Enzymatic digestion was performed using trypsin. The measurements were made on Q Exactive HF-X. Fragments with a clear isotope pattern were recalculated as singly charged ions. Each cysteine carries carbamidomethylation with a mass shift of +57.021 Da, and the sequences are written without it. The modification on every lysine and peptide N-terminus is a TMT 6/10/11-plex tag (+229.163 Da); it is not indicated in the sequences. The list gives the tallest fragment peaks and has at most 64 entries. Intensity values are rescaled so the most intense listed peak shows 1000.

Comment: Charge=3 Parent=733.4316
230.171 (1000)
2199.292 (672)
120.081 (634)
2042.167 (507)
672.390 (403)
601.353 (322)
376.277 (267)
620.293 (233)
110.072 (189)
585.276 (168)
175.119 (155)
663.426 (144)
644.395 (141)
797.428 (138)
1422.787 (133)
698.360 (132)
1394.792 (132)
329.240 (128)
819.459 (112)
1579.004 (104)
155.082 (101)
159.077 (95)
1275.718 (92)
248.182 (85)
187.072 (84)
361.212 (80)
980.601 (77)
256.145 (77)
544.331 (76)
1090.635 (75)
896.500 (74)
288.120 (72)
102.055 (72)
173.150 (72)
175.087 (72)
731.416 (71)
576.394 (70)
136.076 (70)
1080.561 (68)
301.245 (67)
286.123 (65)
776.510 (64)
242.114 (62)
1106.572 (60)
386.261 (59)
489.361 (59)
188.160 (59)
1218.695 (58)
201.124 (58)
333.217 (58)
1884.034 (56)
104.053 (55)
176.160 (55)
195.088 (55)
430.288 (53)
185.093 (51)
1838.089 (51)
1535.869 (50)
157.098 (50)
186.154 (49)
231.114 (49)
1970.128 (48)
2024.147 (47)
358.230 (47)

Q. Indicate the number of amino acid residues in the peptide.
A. 14 amino acid residues.

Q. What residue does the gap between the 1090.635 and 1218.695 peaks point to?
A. The gap is 128.060, which matches glutamine (Q), residue mass 128.059.

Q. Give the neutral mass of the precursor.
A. That works out to 2197.273 Da: (m/z − 1.00728) × 3.

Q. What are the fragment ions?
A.
- 104.053: immonium M
- 120.081: immonium F
- 230.171: tag ion
- 333.217: a1
- 361.212: b1
- 376.277: y1
- 489.361: y2
- 576.394: y3
- 620.293: b4
- 663.426: y4
- 776.510: y5
- 980.601: y7
- 1090.635: b6
- 1218.695: b7
- 1275.718: b8
- 1394.792: a9
- 1422.787: b9
- 1535.869: b10
- 1579.004: y10
- 1838.089: y13

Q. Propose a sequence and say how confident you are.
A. MGSDLKQGFISSLK [99%]

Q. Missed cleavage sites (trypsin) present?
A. 1 missed, following K6.